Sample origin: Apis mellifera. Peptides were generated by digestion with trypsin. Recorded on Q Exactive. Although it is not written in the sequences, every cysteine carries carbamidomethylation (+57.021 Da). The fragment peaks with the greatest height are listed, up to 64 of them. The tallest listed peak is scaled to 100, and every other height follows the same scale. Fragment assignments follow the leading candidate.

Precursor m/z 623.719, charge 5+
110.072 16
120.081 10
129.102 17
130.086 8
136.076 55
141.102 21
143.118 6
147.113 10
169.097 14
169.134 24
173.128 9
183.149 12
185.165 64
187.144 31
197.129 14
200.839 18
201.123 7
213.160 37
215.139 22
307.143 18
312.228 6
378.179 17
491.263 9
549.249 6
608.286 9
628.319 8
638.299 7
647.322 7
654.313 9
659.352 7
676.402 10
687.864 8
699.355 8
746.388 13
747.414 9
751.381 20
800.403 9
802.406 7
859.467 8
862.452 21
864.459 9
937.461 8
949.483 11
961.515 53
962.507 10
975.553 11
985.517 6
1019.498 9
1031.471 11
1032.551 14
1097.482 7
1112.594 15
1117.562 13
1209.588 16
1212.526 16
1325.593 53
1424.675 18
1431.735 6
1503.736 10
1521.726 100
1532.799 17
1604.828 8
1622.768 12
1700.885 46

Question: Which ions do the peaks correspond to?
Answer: 110.072 is immonium H; 129.102 is y1-H2O; 130.086 is y1-NH3; 136.076 is immonium Y; 147.113 is y1; 169.134 is int PV-CO; 173.128 is int IS-CO; 185.165 is a2; 197.129 is int PV; 201.123 is int IS; 213.160 is b2; 307.143 is y2; 312.228 is b3; 378.179 is y3; 491.263 is y4; 549.249 is y9^2; 628.319 is y5; 676.402 is b6; 699.355 is y6; 800.403 is y7; 937.461 is y8; 1097.482 is y9; 1212.526 is y10; 1325.593 is y11; 1424.675 is y12; 1503.736 is y13-H2O; 1521.726 is y13; 1622.768 is y14

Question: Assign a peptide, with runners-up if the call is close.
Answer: VIVLNHPGQISNGYTPVLDCHTAHIACK, probability 99%